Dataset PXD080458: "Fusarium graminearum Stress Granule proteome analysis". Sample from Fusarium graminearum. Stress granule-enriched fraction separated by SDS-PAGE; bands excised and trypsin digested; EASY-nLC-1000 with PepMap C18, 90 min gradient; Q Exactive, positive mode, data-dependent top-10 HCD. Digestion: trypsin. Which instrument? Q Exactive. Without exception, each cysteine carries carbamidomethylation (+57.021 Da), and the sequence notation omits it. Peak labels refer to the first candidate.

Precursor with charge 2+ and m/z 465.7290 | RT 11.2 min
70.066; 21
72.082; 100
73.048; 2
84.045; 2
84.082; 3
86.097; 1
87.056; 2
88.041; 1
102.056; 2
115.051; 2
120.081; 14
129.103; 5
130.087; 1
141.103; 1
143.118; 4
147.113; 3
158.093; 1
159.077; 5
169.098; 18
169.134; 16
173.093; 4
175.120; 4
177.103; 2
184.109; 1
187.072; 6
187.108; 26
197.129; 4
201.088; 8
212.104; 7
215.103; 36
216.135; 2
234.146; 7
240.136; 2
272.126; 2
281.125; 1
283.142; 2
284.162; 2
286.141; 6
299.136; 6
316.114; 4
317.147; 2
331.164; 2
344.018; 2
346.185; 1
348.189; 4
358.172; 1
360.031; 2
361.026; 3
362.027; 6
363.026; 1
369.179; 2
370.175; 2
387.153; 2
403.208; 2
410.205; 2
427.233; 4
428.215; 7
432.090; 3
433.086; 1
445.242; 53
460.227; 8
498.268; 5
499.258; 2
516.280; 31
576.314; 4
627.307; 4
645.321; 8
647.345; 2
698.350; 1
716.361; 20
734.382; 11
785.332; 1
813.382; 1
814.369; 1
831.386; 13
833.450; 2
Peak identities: {"70.066": "Imm-P", "72.082": "Imm-V", "84.045": "Imm-E-H2O", "84.082": "Imm-K-NH3", "87.056": "Imm-N", "88.041": "Imm-D", "102.056": "Imm-E", "129.103": "y1-H2O", "130.087": "y1-NH3", "141.103": "int AP-CO", "147.113": "y1", "159.077": "int DA-CO", "169.098": "int AP", "173.093": "int AE-CO", "184.109": "int PN-CO", "187.072": "int DA", "187.108": "a2", "201.088": "int AE", "212.104": "int PN", "215.103": "b2", "216.135": "y2-H2O", "234.146": "y2", "272.126": "int AEA", "281.125": "int PNS-H2O", "283.142": "int APN", "286.141": "b3", "299.136": "int PNS", "316.114": "int DAE", "331.164": "y3-NH3", "348.189": "y3", "369.179": "int AEAP", "370.175": "int APNS", "387.153": "int DAEA", "427.233": "y4-H2O", "428.215": "y4-NH3", "445.242": "y4", "498.268": "y5-H2O", "499.258": "y5-NH3", "516.280": "y5", "627.307": "y6-H2O", "645.321": "y6", "698.350": "y7-H2O", "716.361": "y7", "813.382": "y8-H2O", "831.386": "y8"}
Leading candidate: VDAEAPNSK (confidence 99%)
Calculated monoisotopic mass: 929.4454 Da | Error: -2.1 ppm | Residues whose order the peaks leave open: none